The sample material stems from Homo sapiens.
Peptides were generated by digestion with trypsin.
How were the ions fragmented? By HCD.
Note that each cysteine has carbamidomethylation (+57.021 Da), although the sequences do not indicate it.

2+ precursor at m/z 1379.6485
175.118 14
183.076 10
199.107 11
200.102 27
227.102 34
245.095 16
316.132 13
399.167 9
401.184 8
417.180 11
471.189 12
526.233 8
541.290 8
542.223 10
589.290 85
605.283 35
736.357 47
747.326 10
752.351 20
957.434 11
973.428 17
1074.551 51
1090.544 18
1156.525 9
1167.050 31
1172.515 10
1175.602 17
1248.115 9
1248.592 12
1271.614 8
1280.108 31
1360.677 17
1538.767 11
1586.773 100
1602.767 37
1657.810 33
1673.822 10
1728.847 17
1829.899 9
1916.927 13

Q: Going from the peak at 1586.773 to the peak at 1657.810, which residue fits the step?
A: Gap: 71.037 | Match: alanine (A) | Residue mass: 71.037

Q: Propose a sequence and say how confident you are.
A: AQPEPM[Oxidation]ATSTAAPEGQTPQIFPWMR, confident, 99%

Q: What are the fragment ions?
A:
y1 175.118
b2-NH3 183.076
internal-TP 199.107
b2 200.102
internal-PE 227.102
internal-PM[Oxidation] 245.095
internal-PM[Oxidation]A 316.132
internal-PM[Oxidation]AT 417.180
internal-PEPM[Oxidation] 471.189
internal-PEPM[Oxidation]A 542.223
y4 589.290
y5 736.357
y8 1074.551
y21++ 1167.050
b12 1172.515
y9 1175.602
y23++ 1280.108
y11 1360.677
y13 1586.773
y14 1657.810
y15 1728.847
y16 1829.899
y17 1916.927